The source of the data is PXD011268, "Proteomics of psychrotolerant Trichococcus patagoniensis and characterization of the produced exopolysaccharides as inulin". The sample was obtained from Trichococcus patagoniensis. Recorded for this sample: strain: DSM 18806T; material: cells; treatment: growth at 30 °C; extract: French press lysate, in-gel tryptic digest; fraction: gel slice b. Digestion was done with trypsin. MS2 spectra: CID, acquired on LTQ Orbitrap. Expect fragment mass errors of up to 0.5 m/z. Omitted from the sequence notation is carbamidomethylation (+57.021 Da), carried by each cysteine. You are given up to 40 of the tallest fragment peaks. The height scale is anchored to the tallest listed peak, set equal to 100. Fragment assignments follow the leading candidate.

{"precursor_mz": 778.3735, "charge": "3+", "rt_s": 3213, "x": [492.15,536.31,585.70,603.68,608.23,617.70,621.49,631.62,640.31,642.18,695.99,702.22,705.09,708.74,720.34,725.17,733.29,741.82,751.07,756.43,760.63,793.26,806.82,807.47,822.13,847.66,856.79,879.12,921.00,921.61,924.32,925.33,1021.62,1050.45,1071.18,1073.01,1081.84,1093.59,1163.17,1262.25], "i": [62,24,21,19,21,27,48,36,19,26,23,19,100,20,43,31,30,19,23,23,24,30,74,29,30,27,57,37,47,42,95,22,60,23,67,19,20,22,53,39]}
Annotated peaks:
y4	492.15
y6 +VE	720.34
y8 +GF	924.32
y9 +M[+15.9949]	1071.18
y9^2+	536.31
y10^2+ +V	585.70
y11^2+ +I	642.18
y19^2+	1081.84
b10	1050.45
b12 +IV	1262.25
b12^2+	631.62
b13^2+ +M[+15.9949]	705.09
b15^2+ +GF	807.47
b16^2+ +V	856.79
b17^2+ +E	921.61
y6-H2O	702.22
y19-H2O^2+	1073.01
b16-H2O^2+	847.66
y8 iso1	925.33
Top hit: GLSESQATEM[+15.9949]IVM[+15.9949]GFVEPFTK, probability 0.90
Mods: oxidation on M10 and oxidation on M13
Chemical formula: C102H161N23O35S2
Share of listed intensity explained: 53%
Backbone bonds with an ion: 8 of 20
Source protein: Iron-regulated ABC transporter membrane component SufB (C8U37_11210, A0A2T5IIW4)
Measured neutral mass: 2332.099 Da